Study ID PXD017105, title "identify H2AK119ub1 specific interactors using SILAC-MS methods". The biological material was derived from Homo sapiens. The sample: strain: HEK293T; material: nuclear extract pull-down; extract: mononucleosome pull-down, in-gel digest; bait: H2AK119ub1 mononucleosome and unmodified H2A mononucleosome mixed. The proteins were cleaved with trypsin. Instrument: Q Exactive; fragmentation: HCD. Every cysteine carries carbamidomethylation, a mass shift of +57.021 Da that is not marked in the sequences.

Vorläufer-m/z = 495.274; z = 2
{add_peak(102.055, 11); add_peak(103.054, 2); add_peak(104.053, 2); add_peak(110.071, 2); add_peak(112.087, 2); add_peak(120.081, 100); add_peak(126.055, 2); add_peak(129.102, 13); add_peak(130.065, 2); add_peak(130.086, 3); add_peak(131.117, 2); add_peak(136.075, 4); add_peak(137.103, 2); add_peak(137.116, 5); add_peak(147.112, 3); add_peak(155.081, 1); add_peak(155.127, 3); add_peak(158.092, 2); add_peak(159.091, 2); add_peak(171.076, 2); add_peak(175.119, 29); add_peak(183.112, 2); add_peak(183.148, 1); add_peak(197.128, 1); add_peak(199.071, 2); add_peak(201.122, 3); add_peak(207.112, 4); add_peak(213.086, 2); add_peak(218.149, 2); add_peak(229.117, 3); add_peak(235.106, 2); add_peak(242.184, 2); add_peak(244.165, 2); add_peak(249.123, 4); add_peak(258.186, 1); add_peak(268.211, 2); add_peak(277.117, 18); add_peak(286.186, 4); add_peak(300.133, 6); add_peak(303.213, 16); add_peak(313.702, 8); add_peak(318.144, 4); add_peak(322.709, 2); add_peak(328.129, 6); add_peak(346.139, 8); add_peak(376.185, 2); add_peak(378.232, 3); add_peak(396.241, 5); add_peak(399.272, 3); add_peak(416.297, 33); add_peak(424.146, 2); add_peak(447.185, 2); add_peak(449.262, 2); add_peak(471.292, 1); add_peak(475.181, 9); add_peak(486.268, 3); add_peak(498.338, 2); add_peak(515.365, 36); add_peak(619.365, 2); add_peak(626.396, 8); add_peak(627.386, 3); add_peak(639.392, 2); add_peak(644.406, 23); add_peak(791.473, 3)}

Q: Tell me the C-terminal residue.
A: It is arginine (R).

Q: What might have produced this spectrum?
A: [Gln->pyro-Glu]-QSFEVLKR
Match confidence: very high, 99%

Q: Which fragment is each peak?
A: immonium E = 102.055, immonium R-17 = 112.087, immonium F = 120.081, y1-17 = 158.092, a2 = 171.076, y1 = 175.119, b2 = 199.071, int EV-28 = 201.122, int SF-28 = 207.112, int EV = 229.117, int SF = 235.106, int LK = 242.184, int FE-28 = 249.123, y4^2 = 258.186, int FE = 277.117, y2-17 = 286.186, y2 = 303.213, y5-18^2 = 313.702, a3 = 318.144, y5^2 = 322.709, b3-18 = 328.129, b3 = 346.139, int FEV = 376.185, y6^2 = 396.241, y3-17 = 399.272, y3 = 416.297, a4 = 447.185, b4 = 475.181, prec-18^2 = 486.268, y4-17 = 498.338, y4 = 515.365, y5-18 = 626.396, y5-17 = 627.386, y5 = 644.406, y6 = 791.473